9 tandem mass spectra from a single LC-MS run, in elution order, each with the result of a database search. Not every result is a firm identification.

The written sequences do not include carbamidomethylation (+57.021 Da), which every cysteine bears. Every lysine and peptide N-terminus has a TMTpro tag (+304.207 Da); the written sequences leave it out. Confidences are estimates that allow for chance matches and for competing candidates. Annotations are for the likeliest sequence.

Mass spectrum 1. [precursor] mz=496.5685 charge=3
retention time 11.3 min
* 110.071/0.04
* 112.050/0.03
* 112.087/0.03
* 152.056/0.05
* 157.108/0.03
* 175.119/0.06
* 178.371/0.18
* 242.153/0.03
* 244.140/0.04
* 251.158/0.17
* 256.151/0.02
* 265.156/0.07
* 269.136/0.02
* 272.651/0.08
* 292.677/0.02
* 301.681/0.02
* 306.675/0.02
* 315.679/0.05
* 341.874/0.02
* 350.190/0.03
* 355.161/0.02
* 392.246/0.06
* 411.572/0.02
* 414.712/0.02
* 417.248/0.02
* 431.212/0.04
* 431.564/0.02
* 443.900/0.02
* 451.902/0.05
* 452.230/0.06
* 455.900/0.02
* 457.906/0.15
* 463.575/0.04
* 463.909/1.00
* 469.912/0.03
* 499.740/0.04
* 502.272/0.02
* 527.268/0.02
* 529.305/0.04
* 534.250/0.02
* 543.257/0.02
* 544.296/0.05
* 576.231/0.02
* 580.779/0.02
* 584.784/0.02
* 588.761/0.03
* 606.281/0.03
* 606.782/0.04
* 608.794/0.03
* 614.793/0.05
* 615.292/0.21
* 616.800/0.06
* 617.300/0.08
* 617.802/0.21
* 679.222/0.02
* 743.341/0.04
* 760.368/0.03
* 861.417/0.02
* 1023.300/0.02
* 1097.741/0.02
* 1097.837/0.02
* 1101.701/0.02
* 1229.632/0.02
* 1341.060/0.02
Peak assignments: y1 +R = 175.119, b1 +S = 392.246, b2 +H = 529.305, b2 2+ = 265.156, b3 2+ +T = 315.679, b6 2+ +SEG = 452.230, y1-H2O = 157.108, y2-H3PO4 = 244.140, y5-H3PO4 = 544.296, y5-H3PO4 2+ = 272.651, y7-H3PO4 = 760.368, y8-H3PO4 = 861.417, y8-H3PO4 2+ = 431.212, y9-H3PO4 2+ = 499.740, b2-H2O 2+ = 256.151, b3-H2O 2+ = 306.675, b4-H2O 2+ = 350.190, b5-H2O 2+ = 414.712, prec-H3PO4 3+ = 463.909, immonium H = 110.071, immonium R-NH3 = 112.087
Call: SHTSEGSRS(ph)R - 80% or SHTSEGS(ph)RSR - 15%

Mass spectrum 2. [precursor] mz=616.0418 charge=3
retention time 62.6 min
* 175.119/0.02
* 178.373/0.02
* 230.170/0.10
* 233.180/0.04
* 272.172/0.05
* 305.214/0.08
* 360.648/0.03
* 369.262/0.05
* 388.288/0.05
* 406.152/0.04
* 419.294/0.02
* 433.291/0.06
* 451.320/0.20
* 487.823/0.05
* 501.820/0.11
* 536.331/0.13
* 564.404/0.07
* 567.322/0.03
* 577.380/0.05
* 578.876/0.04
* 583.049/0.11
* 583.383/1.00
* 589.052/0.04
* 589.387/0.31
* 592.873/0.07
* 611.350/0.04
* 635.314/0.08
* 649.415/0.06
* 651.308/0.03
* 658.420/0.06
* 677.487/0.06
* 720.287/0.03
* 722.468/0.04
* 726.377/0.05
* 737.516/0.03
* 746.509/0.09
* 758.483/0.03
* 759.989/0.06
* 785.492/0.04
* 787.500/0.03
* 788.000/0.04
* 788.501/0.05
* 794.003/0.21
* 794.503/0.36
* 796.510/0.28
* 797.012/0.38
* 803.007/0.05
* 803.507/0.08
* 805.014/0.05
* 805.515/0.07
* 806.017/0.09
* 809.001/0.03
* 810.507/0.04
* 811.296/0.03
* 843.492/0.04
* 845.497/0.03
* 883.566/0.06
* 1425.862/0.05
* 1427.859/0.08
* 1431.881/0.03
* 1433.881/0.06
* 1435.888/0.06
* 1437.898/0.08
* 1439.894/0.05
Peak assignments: y1 +K = 451.320, y2 +L = 564.404, y3 +L = 677.487, b1 +K = 737.516, b1 2+ = 369.262, b2 2+ +Q = 433.291, b3 2+ +H = 501.820, y4-H3PO4 = 746.509, y5-H3PO4 = 883.566, b4-H3PO4 2+ = 536.331, b5-H3PO4 2+ = 592.873, b6-H3PO4 2+ = 649.415, prec-H3PO4 3+ = 583.383, intact tag = 305.214
Call: KQHS(ph)LLK - 99%

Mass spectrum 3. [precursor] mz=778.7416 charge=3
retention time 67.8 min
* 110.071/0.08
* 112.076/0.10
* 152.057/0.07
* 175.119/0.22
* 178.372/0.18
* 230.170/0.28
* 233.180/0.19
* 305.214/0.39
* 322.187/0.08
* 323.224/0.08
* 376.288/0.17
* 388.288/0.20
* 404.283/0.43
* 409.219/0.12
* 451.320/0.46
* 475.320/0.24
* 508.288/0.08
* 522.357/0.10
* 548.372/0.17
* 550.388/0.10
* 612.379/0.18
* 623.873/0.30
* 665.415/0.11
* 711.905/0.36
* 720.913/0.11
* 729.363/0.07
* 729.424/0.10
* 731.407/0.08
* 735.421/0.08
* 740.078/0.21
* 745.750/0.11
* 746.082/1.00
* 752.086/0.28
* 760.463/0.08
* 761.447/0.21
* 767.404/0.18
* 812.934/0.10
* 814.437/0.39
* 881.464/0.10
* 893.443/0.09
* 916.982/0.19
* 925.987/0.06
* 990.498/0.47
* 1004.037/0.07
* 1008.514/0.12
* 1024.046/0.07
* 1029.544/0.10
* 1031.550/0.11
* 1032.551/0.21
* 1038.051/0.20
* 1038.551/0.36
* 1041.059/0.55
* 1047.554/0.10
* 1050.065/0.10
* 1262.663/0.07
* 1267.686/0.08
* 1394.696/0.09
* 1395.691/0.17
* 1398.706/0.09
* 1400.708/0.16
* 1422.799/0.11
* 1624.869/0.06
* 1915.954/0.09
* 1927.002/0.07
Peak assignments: y1 +R = 175.119, y2 +F = 322.187, y3 +S = 409.219, y4 +V = 508.288, y7 +TSA = 767.404, b1 +V = 404.283, b2 +A = 475.320, b3 +H = 612.379, b5 +SD = 814.437, b6 2+ +K = 623.873, y9-H3PO4 = 893.443, y10-H3PO4 = 990.498, y11-H3PO4 = 1422.799, y11-H3PO4 2+ = 711.905, y13-H3PO4 = 1624.869, y13-H3PO4 2+ = 812.934, y14-H3PO4 2+ = 881.464, y15-H3PO4 2+ = 916.982, b9-H3PO4 2+ = 735.421, a1 = 376.288, prec-H3PO4 3+ = 746.082, immonium H = 110.071, intact tag = 305.214
Call: VAHSDKPGS(ph)TSAVSFR - 99%

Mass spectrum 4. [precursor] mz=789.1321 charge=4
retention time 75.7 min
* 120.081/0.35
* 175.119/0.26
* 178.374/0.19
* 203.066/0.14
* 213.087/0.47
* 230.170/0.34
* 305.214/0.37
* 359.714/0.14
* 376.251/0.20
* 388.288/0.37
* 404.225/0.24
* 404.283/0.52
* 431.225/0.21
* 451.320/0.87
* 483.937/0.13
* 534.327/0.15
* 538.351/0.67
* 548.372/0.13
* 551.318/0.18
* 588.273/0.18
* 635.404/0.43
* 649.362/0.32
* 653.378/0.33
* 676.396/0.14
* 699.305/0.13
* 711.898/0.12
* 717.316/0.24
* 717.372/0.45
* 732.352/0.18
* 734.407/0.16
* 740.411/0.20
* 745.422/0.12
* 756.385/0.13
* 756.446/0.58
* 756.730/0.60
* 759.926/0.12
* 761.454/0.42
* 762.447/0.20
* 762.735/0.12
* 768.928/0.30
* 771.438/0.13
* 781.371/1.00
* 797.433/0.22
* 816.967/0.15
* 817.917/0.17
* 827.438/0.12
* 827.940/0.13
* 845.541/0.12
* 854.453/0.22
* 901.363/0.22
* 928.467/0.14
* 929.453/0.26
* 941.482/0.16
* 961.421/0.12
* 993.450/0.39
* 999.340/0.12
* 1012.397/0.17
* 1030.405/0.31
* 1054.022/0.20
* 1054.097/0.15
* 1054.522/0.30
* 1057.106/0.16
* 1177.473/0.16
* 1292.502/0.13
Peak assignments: y1 +K = 451.320, y2 +S = 538.351, y3 +D = 653.378, y4 +S = 740.411, y5 +G = 797.433, y6 +G = 854.453, y7 +S = 941.482, b1 +A = 376.251, b4-H3PO4 = 649.362, b9-H3PO4 2+ = 734.407, b11-H3PO4 2+ = 827.438, b13-H3PO4 2+ = 928.467, immonium F = 120.081, intact tag = 305.214, b11-H3PO4 2+ 13C = 827.940
Call: AGFS(ph)PDSSKADSDATSSGGSDSK - 98%

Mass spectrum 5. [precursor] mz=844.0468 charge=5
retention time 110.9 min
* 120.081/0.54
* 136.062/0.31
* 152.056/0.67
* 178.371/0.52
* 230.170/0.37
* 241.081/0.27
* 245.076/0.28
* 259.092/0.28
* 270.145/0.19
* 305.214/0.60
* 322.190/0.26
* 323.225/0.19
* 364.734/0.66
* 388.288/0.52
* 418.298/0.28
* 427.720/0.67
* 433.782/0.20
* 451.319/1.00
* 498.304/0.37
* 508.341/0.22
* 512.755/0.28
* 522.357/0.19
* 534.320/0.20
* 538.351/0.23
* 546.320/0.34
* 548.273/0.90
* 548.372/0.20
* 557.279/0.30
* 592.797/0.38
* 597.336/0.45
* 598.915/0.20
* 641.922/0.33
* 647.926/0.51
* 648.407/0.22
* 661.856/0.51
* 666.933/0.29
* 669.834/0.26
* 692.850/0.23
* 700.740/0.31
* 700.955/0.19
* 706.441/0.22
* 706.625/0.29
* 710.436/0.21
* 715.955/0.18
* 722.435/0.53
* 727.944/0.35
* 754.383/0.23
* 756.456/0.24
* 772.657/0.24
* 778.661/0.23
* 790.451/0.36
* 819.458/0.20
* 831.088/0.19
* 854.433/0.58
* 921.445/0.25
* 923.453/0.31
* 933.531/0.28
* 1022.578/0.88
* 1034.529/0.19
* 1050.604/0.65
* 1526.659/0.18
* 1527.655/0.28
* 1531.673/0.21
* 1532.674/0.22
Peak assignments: y1 +K = 451.319, y2 +A = 522.357, y4 +ST = 710.436, y7 +PSQ = 1022.578, y8 2+ +K = 727.944, y14 2+ = 1050.604, y14 3+ = 700.740, y17 3+ +PAT = 790.451, y18 3+ +S = 819.458, b5 = 854.433, b3-H3PO4 = 546.320, b5-H3PO4 = 756.456, b6-H2O = 923.453, int(PAT) = 270.145, intact tag = 305.214
Call: TAS(ph)PLSTAAATMVSSSPATPSNIPHKPSQSTAK - 85% or other - 15%

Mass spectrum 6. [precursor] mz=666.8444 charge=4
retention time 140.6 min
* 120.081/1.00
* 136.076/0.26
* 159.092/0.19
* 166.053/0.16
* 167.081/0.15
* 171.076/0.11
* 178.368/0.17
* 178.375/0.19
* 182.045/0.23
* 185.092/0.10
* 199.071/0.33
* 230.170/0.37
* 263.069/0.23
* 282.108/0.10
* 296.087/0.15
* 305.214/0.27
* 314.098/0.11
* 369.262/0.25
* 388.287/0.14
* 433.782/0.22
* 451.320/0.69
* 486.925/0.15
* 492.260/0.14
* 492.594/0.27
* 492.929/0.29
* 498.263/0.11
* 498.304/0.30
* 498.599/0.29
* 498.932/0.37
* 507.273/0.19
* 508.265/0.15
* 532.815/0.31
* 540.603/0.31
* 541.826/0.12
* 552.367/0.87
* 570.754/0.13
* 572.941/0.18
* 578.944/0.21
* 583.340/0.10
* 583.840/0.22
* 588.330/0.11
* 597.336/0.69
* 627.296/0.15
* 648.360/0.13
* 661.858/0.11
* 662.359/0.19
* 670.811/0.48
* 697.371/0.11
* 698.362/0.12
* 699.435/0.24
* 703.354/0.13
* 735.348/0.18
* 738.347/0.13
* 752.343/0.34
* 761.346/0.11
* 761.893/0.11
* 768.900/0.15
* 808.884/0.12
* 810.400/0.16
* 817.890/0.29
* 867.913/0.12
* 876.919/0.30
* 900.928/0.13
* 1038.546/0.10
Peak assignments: y1 +K = 451.320, y2 +T = 552.367, y3 +F = 699.435, b2 +SD = 507.273, b11 2+ = 761.346, b12 2+ +L = 817.890, b8-H2O 2+ = 570.754, b9-H2O 2+ = 627.296, b10-H2O 2+ = 670.811, b11-H2O 2+ = 752.343, b12-H3PO4 2+ = 768.900, b12-H2O 2+ = 808.884, b14-H2O 2+ = 900.928, immonium F = 120.081, immonium Y = 136.076, intact tag = 305.214
Call: SDSRS(ph)PGSISYLPSFFTK - 35% or SDSRSPGS(ph)ISYLPSFFTK - 20% or SDSRSPGSIS(ph)YLPSFFTK - 20% or SDS(ph)RSPGSISYLPSFFTK - 10% or other - 15%

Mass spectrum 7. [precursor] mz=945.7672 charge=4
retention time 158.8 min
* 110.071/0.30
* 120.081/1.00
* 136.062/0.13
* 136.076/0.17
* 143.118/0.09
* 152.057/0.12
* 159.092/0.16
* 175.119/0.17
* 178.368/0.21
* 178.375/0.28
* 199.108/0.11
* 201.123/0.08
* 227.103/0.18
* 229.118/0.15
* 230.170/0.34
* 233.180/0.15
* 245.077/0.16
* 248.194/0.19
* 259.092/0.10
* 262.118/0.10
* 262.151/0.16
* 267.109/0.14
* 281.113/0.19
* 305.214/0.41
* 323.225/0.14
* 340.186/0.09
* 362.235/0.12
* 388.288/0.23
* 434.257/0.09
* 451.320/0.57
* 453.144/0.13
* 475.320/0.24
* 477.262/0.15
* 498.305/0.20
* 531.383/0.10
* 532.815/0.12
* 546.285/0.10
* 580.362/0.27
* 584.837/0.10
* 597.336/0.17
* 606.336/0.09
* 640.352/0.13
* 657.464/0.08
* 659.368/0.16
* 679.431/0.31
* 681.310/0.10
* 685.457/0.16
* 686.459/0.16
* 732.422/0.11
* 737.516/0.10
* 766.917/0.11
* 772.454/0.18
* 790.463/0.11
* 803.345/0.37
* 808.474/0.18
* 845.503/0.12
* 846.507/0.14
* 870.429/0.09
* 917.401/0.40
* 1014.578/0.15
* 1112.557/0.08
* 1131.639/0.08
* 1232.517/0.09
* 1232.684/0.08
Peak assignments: y1 +K = 451.320, y2 +E = 580.362, y3 +V = 679.431, y4 +E = 808.474, y8 3+ = 434.257, b1 +G = 362.235, b2 +D = 477.262, b5 +S(ph)LI = 870.429, b7 +LE = 1112.557, y4-H2O = 790.463, b3-H3PO4 = 546.285, b4-H3PO4 = 659.368, b5-H3PO4 = 772.454, b7-H3PO4 = 1014.578, b9-H3PO4 2+ = 640.352, immonium H = 110.071, immonium W = 159.092, intact tag = 305.214
Call: GDS(ph)LILEHQWELEKLELLHEVEK - 99%

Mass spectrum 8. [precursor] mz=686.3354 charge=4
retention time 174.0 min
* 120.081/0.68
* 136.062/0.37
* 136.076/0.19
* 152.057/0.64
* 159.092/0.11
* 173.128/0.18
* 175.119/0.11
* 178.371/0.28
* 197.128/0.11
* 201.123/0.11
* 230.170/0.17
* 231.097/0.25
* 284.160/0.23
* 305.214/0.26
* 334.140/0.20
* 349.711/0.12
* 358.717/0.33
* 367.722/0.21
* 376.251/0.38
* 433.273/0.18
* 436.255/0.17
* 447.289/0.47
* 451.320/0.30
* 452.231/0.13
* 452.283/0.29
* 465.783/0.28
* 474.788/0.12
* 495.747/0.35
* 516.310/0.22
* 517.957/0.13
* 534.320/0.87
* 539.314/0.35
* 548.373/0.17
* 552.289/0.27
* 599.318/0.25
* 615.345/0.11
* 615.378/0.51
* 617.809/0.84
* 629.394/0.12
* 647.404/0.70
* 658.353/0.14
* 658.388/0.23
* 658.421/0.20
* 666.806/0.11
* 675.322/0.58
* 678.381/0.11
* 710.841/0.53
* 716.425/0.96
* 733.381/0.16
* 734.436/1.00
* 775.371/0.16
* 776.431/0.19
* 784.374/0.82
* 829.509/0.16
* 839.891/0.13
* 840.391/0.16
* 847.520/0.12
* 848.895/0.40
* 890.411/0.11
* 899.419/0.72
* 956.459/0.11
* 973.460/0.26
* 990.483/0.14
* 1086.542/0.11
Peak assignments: y1 +R = 175.119, b1 +A = 376.251, b2 +G = 433.273, b3 +T = 534.320, b4 +L = 647.404, b5 +S = 734.436, b6 +I = 847.520, y9-H3PO4 2+ = 452.231, y10-H3PO4 = 990.483, y10-H3PO4 2+ = 495.747, y11-H3PO4 2+ = 552.289, y12-H3PO4 2+ = 617.809, y13-H3PO4 2+ = 675.322, y14-H3PO4 2+ = 710.841, y15-H3PO4 2+ = 784.374, y16-H3PO4 2+ = 848.895, y17-H3PO4 2+ = 899.419, b3-H2O = 516.310, b4-H2O = 629.394, b5-H2O = 716.425, b6-H2O = 829.509, int(LS-CO) = 173.128, int(LS) = 201.123, int(TE) = 231.097, int(FAD) = 334.140, immonium F = 120.081, intact tag = 305.214
Call: AGTLSITEFADMLSGNAGGFRS(ph)R - 65% or AGTLSITEFADMLS(ph)GNAGGFRSR - 35%

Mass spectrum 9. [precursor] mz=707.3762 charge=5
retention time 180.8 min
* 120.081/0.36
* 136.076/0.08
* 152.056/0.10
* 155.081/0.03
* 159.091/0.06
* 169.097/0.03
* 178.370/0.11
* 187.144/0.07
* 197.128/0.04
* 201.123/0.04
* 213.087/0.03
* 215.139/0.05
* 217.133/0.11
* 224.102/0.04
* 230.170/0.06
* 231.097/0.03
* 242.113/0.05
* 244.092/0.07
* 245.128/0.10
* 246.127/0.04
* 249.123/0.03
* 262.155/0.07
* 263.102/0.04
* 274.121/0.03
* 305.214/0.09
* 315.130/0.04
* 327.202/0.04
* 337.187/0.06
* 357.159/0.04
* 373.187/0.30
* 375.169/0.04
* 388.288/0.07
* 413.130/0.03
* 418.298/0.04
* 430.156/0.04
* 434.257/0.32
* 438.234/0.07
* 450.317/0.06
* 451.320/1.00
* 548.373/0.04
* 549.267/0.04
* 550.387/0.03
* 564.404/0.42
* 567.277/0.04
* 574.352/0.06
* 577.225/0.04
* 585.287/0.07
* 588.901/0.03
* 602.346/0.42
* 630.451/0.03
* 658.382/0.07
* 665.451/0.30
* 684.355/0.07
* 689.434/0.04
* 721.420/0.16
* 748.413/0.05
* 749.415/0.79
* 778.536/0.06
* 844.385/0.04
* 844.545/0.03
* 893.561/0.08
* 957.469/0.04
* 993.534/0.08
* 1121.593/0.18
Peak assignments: y1 +K = 451.320, y2 +I = 564.404, y3 +T = 665.451, y4 +L = 778.536, y5 +D = 893.561, b1 +E = 434.257, b3 +PA = 602.346, b4 +F = 749.415, b6 +PF = 993.534, b7 +Q = 1121.593, a3 = 574.352, a4 = 721.420, int(PG) = 155.081, int(PA) = 169.097, int(IT-CO) = 187.144, int(IT-H2O) = 197.128, int(SI) = 201.123, int(TE-H2O) = 213.087, int(IT) = 215.139, int(FP-CO) = 217.133, int(PGS-H2O) = 224.102, int(TE) = 231.097, int(PGS) = 242.113, int(DQ) = 244.092, int(FP) = 245.128, int(CI-CO) = 246.127, int(TF) = 249.123, int(FD) = 263.102, int(CI) = 274.121, int(DQA) = 315.130, int(CIT-H2O) = 357.159, int(PFQ) = 373.187, int(CIT) = 375.169, int(DQAD) = 430.156, int(PGSITE) = 585.287, immonium F = 120.081, intact tag = 305.214
Call: EPAFPFQPGSITEVCITFDQADLTIK - 90%

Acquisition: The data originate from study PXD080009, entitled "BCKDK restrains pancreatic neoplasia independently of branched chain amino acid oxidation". The sample is from Mus musculus. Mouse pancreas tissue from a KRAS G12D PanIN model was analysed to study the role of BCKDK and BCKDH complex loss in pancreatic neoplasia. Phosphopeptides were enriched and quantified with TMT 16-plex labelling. The sample: material: pancreas tissue; extract: phosphopeptide enrichment (Fe-NTA). Enzyme: trypsin. Mass spectrometer Orbitrap Fusion Lumos, fragmentation HCD.